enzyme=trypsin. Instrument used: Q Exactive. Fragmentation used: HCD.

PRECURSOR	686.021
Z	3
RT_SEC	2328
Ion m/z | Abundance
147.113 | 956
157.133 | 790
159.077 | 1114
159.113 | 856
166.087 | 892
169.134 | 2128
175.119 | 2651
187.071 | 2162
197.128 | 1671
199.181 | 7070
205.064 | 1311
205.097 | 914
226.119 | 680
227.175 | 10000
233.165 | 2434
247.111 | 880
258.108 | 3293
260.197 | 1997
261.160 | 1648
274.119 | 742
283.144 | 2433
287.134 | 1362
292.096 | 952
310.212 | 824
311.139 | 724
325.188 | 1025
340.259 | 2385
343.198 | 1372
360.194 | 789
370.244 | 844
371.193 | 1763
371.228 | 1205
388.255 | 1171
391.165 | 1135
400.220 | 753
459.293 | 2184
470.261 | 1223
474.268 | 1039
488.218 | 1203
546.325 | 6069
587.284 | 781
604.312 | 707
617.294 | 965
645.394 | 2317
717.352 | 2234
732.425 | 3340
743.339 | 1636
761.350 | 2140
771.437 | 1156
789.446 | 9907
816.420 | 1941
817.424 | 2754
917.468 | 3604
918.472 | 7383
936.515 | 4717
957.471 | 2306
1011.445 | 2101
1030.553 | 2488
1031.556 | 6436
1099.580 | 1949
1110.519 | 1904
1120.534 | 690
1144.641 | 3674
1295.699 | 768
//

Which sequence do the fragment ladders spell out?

The 3+ precursor ion, m/z 686.021, has neutral mass 2055.041 Da.

y series (read from the C-terminus; start 19.018, water plus a proton):
y1 147.113: +128.095 = K
y2 260.197: +113.084 = L/I
y3 388.255: +128.058 = Q
y4 459.293: +71.038 = A
y5 546.325: +87.032 = S
y6 645.394: +99.069 = V
y7 732.425: +87.031 = S
y8 789.446: +57.021 = G
y9 936.515: +147.069 = F
y10 1099.580: +163.065 = Y
y12 1295.699: +196.119 = a gap, perhaps P + V
Delta mass, final y ion to intact peptide (MH+): 760.35 = a gap that this step does not resolve

For the b series, read from the N-terminus and start from a proton (1.007):
b? 187.071: +186.064 = a gap, perhaps W, or A + D, or E + G
b? 258.108: +71.037 = A
b? 371.193: +113.085 = L/I
b? 470.261: +99.068 = V
b? 617.294: +147.033 = M(+15.99)
b? 761.350: +144.056 = a gap, perhaps G + S
b? 957.471: +196.121 = a gap, perhaps P + V
b? 1120.534: +163.063 = Y

What the steps support is <186.064>ALVM[Oxidation]<144.056><196.121>YFGSVSAQLK; they leave the rest open. L is written for L/I.

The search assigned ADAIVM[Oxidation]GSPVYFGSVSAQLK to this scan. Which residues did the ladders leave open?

186.064 Da is AD, whose residues add up to 186.064.
144.056 Da is GS, whose residues add up to 144.053.
196.121 Da is PV, whose residues add up to 196.121.
Total: 2055.035 Da calculated, 2055.041 Da from the precursor.

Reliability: 0.99
Fragment ions: {"y_1": 147.113, "y_2": 260.197, "y_3": 388.255, "y_4": 459.293, "y_5": 546.325, "y_6": 645.394, "y_7": 732.425, "y_8": 789.446, "y_9": 936.515, "y_10": 1099.580, "y_12": 1295.699, "b_2": 187.071, "b_3": 258.108, "b_4": 371.193, "b_5": 470.261, "b_6": 617.294, "b_8": 761.350, "b_10": 957.471, "b_11": 1120.534, "y_3-18": 370.244, "y_3-17": 371.228, "y_8-18": 771.437, "b_8-18": 743.339, "a_2": 159.077, "a_4": 343.198, "internal SAQ": 287.134, "internal M[Oxidation]GS": 292.096, "internal IVM[Oxidation]": 360.194, "internal VM[Oxidation]GS": 391.165, "internal SAQL": 400.220}